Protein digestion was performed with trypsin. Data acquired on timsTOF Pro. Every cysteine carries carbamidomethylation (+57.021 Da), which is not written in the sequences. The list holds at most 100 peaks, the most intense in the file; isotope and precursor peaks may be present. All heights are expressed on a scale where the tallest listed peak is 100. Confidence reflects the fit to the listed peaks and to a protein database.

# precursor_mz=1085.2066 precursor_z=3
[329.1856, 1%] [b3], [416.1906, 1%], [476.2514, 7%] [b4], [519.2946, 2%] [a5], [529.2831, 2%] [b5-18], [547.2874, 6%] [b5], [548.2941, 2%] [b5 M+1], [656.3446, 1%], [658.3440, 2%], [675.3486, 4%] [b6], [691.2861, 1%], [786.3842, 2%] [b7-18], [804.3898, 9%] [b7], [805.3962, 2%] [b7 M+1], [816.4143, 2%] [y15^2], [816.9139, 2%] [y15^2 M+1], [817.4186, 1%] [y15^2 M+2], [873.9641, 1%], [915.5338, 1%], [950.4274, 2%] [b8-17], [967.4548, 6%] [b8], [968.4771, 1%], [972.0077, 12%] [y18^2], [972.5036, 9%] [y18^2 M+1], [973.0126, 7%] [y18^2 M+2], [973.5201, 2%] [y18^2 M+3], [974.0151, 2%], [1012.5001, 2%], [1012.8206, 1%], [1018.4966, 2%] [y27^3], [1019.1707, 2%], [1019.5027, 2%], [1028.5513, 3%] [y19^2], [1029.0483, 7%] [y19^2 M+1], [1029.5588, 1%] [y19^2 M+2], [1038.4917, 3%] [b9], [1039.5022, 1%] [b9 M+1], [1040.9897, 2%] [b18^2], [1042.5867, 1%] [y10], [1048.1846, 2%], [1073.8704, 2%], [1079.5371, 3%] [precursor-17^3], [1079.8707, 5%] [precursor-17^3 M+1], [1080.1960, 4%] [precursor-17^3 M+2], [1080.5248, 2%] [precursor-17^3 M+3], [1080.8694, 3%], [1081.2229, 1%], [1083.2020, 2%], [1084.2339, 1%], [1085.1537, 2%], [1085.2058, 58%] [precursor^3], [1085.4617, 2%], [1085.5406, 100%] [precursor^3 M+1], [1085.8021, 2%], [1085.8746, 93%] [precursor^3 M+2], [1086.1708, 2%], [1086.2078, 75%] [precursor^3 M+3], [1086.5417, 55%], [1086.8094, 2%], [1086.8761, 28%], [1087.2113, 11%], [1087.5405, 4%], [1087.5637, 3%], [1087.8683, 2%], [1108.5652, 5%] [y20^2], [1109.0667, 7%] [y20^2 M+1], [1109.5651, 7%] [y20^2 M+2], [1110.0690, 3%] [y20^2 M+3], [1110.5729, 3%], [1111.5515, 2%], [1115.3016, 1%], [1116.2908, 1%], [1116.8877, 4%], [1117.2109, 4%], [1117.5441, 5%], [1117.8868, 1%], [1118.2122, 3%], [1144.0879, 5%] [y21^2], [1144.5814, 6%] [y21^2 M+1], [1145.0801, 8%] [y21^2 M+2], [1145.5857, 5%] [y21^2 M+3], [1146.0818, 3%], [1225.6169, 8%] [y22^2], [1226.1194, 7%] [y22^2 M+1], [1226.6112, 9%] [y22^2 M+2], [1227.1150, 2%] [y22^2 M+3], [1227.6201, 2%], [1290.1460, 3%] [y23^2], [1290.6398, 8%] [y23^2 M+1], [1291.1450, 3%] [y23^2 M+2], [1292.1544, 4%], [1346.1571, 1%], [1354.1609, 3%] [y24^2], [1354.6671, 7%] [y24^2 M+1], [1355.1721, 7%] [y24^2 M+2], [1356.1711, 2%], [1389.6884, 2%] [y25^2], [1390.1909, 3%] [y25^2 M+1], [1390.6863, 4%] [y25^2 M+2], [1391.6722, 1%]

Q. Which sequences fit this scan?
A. LSQFAQEYACLPTLGYTHMQPAQLTTVGK (0.99)